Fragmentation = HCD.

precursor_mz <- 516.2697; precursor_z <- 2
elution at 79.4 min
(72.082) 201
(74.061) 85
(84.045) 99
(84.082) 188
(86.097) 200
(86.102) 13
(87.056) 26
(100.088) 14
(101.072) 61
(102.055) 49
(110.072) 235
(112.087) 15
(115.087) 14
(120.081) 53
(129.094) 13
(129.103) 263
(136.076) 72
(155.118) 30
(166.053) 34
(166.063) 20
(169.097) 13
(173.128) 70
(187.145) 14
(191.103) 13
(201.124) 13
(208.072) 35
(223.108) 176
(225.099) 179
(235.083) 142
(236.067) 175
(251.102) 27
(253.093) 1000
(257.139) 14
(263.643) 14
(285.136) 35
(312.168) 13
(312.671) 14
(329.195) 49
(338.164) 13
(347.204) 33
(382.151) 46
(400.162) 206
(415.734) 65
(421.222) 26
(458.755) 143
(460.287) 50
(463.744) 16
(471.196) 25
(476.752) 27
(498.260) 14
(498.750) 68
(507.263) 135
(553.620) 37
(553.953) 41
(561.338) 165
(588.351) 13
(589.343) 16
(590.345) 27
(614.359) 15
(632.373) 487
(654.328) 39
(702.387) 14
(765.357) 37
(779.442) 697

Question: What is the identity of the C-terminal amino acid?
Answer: Alanine, symbol A.

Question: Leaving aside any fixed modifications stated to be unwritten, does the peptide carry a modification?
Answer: No, there is none to report.

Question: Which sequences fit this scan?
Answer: DHFATIRTA, near certain

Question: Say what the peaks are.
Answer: 74.061: imm. T; 86.097: imm. L/I; 110.072: imm. H; 112.087: imm. R-17; 120.081: imm. F; 191.103: y2; 225.099: a2; 235.083: b2-18; 253.093: b2; 257.139: internal HF-28; 285.136: internal HF; 329.195: y3-18; 347.204: y3; 382.151: b3-18; 400.162: b3; 421.222: b7^2+; 458.755: y8^2+; 460.287: y4; 471.196: b4; 507.263: precursor-18^2+; 561.338: y5; 614.359: y6-18; 632.373: y6; 779.442: y7

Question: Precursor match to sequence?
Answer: The m/z should be 516.2671 in theory, so the error is +5.1 ppm.

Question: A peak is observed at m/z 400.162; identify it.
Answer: m/z 400.162 = b3; the first 3 residues (DHF), charge 1+.

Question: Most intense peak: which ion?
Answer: The annotation at m/z 253.093 is b2, which stands for the first 2 residues (DH), charge 1+.

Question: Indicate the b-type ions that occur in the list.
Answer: b2, b3, b4 and b7.